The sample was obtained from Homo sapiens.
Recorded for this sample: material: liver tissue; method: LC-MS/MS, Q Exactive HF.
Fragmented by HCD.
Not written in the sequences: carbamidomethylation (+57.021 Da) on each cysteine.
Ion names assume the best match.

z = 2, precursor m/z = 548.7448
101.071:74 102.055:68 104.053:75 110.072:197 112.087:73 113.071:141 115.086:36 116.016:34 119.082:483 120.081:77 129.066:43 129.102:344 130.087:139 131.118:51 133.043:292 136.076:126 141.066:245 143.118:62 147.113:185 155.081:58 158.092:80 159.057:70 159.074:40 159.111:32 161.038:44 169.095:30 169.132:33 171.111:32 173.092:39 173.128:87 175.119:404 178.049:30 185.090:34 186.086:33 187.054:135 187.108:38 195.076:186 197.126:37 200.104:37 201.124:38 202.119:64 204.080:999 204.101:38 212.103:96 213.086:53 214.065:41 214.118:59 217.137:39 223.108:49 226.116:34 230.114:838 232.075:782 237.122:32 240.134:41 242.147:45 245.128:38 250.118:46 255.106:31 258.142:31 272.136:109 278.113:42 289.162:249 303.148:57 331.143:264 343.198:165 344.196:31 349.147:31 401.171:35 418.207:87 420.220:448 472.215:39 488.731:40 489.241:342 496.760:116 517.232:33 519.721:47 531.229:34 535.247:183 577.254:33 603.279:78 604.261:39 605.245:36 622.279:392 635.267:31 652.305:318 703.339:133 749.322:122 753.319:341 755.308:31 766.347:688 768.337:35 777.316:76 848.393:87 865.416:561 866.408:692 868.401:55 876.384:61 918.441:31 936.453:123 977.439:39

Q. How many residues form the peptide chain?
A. Its length is 9 residues.

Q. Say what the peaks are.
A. 175.119 (y1), 289.162 (y2), 418.207 (y3), 489.241 (y4), 652.305 (y5), 766.347 (y6), 865.416 (y7), 936.453 (y8), 232.075 (b2), 331.143 (b3), 158.092 (y1-NH3), 272.136 (y2-NH3), 472.215 (y4-NH3), 749.322 (y6-NH3), 848.393 (y7-NH3), 918.441 (y8-H2O), 214.065 (b2-H2O), 133.043 (a1), 204.080 (a2), 303.148 (a3), 143.118 (int(AV-CO)), 171.111 (int(AV)), 214.118 (int(VN)), 250.118 (int(NY-CO)), 278.113 (int(NY)), 102.055 (imm E), 112.087 (imm R-NH3), 136.076 (imm Y)

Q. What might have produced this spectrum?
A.
1. CAVNYAENR, confident
Looks chimeric with: TQLMSDGTSR, 2+, precursor 548.26. Ions: 230.114 (b2), 343.198 (b3), 420.220 (y4), 535.247 (y5), 622.279 (y6), 753.319 (y7), 866.408 (y8)